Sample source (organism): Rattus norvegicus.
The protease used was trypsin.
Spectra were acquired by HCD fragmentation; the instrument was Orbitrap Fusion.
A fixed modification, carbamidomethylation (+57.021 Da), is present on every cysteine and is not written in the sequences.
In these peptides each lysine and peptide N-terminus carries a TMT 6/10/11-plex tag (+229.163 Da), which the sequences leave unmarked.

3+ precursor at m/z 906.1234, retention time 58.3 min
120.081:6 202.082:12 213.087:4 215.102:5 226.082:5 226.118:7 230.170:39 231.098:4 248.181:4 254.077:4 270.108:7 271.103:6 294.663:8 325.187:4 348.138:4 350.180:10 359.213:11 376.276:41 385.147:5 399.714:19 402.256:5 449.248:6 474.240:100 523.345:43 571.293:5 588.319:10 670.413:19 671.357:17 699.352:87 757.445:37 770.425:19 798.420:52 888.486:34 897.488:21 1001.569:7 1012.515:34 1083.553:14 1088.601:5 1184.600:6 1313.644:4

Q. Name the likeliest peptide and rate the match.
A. EDPQVVDATENSNSIMSFFK, high, 99%

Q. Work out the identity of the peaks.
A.
474.240,b(2)
699.352,b(4)
798.420,b(5)
523.345,y(2)
376.276,y(1)
230.170,tag ion
757.445,y(4)
1012.515,b(7)
888.486,y(5)
897.488,b(6)
770.425,a(5)
670.413,y(3)
671.357,a(4)
1083.553,b(8)
202.082,internal NS
359.213,b(1)
226.118,internal PQ
1001.569,y(6)
1184.600,b(9)
120.081,imm. F
215.102,internal VD
1088.601,y(7)
571.293,b(3)
1313.644,b(10)
213.087,internal DP
325.187,internal PQV
231.098,internal TE

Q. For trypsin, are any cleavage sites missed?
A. Count: 0.